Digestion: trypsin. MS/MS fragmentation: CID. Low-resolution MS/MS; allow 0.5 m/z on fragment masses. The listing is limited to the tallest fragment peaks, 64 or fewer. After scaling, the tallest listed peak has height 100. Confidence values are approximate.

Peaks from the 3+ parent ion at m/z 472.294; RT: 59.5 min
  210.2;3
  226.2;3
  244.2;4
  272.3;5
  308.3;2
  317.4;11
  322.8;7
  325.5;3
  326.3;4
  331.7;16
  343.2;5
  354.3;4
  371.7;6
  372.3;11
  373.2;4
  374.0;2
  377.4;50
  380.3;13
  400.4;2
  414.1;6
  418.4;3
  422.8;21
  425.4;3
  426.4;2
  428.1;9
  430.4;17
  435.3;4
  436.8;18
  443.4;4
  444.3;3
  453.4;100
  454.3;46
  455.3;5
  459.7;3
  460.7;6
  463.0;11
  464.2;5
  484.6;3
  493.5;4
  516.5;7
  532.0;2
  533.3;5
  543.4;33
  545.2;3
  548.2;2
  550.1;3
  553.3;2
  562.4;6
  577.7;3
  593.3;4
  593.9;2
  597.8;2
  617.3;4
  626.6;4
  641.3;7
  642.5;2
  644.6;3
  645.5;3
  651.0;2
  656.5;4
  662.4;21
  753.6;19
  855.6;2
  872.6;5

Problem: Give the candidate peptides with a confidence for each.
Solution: YKLQEPILLLGK
P(correct): 0.99
Also possible: none close

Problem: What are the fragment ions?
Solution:
- 317.4: y3
- 430.4: y4
- 543.4: y5
- 656.5: y6
- 753.6: y7
- 562.4: y10 2+
- 533.3: b4
- 662.4: b5
- 331.7: b5 2+
- 380.3: b6 2+
- 872.6: b7
- 436.8: b7 2+
- 377.4: y7 2+ or a3
- 428.1: b7-H2O 2+ or b7-NH3 2+

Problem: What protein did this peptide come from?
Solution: Small ribosomal subunit protein uS9 (CGI_10020961, K1PM50), residues 52 to 63 (shared; other genes: 2).